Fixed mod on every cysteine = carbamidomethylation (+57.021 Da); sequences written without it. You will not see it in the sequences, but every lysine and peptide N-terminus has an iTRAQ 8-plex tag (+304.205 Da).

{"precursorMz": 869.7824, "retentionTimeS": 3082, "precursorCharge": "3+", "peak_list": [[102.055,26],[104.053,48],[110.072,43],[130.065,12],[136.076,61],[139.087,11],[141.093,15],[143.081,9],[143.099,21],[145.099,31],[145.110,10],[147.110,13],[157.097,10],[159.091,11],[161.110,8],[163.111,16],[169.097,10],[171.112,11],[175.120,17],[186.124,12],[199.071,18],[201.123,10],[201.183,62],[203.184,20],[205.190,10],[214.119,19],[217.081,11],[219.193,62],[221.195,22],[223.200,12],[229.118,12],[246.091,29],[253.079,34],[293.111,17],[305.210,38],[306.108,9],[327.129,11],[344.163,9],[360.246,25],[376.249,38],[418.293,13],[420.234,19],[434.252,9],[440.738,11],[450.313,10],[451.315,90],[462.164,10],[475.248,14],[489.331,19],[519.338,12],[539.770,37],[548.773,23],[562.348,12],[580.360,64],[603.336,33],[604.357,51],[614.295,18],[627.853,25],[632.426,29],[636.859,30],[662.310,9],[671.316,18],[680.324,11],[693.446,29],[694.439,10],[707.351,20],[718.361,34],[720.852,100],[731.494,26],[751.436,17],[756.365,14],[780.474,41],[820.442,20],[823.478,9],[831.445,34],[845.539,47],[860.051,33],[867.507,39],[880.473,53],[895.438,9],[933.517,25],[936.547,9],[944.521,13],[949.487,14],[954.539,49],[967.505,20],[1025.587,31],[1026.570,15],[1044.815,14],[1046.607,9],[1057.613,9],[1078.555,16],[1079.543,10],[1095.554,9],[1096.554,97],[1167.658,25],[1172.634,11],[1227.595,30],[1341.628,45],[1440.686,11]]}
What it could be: {"ALDFESEMNVAAASSSLEK": "99%"}
Mods: only the fixed ones
Calculated mass: 2606.3359 Da
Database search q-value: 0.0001
Measured neutral mass: 2606.325 Da
Peak labels: 102.055 [imm(E)], 104.053 [imm(M)], 214.119 [AAA internal], 305.210 [tag ion], 376.249 [b1], 434.252 [y5++], 451.315 [y1], 462.164 [SEMN internal], 489.331 [b2], 562.348 [y2-H2O], 580.360 [y2], 604.357 [b3], 693.446 [y3], 751.436 [b4], 780.474 [y4], 867.507 [y5], 880.473 [b5], 936.547 [y6-H2O], 949.487 [b6-H2O], 954.539 [y6], 967.505 [b6], 1025.587 [y7], 1078.555 [b7-H2O], 1096.554 [b7], 1167.658 [y9], 1227.595 [b8], 1341.628 [b9], 1440.686 [b10]

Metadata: The analysed material came from Penaeus vannamei. Conditions of this sample: material: hepatopancreas; treatment: white spot syndrome virus infection; time: 12 h post infection. The proteins had been digested by trypsin. These spectra were measured on Q Exactive HF.